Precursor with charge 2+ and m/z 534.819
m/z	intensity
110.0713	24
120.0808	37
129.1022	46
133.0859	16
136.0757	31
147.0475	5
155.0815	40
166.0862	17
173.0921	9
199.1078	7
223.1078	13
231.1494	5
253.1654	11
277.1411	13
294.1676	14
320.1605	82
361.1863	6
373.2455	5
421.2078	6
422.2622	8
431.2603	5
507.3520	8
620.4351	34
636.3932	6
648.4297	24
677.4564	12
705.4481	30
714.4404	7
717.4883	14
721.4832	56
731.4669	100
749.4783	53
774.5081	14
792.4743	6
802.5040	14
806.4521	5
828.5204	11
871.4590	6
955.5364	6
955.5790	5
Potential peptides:
1. HRKLLTPGF, 0.99
Modified residues: none
Chemical formula: C50H81N15O11
Intensity explained: 66%
Bond coverage: 6 of 8
Annotation: 110.07 immonium H | 120.08 immonium F | 155.08 PG internal | 166.09 y1 | 199.11 TP internal | 223.11 y2 | 277.14 b2-NH3 | 294.17 b2 | 320.16 y3 | 421.21 y4 | 422.26 b3 | 620.44 a5 | 648.43 b5 | 721.48 a6 | 731.47 b6-H2O | 749.48 b6 | 828.52 b7-H2O

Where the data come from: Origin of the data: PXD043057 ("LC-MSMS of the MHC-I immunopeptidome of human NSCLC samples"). Sample: Homo sapiens. Conditions of this sample: material: lung tumor tissue; clinical group: non-small cell lung carcinoma; extract: MHC class I immunoprecipitation (W6/32), eluted peptides. Peptides analyzed as is, no protease digest. Mass spectrometer: orbitrap.